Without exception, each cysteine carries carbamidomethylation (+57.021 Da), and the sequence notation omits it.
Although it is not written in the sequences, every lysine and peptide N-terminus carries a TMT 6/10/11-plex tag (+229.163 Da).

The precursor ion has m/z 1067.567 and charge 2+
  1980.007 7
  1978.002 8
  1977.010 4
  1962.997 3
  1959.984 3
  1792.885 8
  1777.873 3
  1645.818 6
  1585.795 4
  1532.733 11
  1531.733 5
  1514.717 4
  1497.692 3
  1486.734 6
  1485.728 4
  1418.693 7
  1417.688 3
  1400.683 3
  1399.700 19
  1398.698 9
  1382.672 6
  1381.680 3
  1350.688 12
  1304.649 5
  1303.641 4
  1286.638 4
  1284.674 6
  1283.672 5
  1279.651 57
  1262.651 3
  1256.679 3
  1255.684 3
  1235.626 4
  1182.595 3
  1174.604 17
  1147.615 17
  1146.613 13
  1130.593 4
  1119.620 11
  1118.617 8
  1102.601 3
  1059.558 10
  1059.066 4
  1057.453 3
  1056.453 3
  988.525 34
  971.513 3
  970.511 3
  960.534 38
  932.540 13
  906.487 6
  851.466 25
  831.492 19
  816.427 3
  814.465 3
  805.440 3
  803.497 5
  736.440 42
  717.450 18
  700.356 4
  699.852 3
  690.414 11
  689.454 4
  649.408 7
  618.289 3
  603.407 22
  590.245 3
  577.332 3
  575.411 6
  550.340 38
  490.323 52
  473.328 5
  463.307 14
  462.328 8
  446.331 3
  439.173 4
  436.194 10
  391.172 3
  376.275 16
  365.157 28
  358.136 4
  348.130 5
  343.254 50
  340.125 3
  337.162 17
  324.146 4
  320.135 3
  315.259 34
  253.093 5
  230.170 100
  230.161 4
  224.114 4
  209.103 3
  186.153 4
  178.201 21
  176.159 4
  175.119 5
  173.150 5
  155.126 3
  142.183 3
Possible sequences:
1) IFINNEWHDSVSSK	0.99
Molecular formula: C91[13C]8H150N22[15N]2O28
Share of listed intensity explained: 66%
Source protein: Aldehyde dehydrogenase, cytosolic 1 (Aldh1a7, O35945)
Species: Mus musculus
Neutral mass: 2133.119 Da
Peak labels: 376.275 is y1+, 463.307 is y2+, 550.340 is y3+, 649.408 is y4+, 736.440 is y5+, 851.466 is y6+, 988.525 is y7+, 1174.604 is y8+, 1303.641 is y9+, 1417.688 is y10+, 1531.733 is y11+, 343.254 is b1+, 490.323 is b2+, 603.407 is b3+, 717.450 is b4+, 831.492 is b5+, 960.534 is b6+, 1146.613 is b7+, 1283.672 is b8+, 1398.698 is b9+, 699.852 is b9++, 1485.728 is b10+, 970.511 is y7-H2O+, 1514.717 is y11-NH3+, 814.465 is b5-NH3+, 1381.680 is b9-NH3+, 315.259 is a1+, 462.328 is a2+, 575.411 is a3+, 689.454 is a4+, 803.497 is a5+, 932.540 is a6+, 1118.617 is a7+, 1255.684 is a8+, 1059.066 is precursor-NH3++, 253.093 is int HD, 324.146 is int WH, 340.125 is int HDS, 358.136 is int NNE, 439.173 is int WHD, 230.170 is whole tag, 700.356 is b9++ isotope, 971.513 is y7-H2O+ isotope, 1119.620 is a7+ isotope, 1147.615 is b7+ isotope, 1256.679 is a8+ isotope, 1284.674 is b8+ isotope, 1304.649 is y9+ isotope, 1486.734 is b10+ isotope

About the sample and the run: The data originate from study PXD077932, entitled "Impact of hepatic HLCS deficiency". The sample was obtained from Mus musculus. Sample conditions: run type: fraction series; material: liver; genotype: Hlcs floxed; time: 24 h fasted; tmt mix: eGFP-injected control and iCre-injected Hlcs liver knockout; fraction: 11. The proteins were cleaved with trypsin. Note that the data were acquired on Orbitrap Fusion Lumos with HCD fragmentation.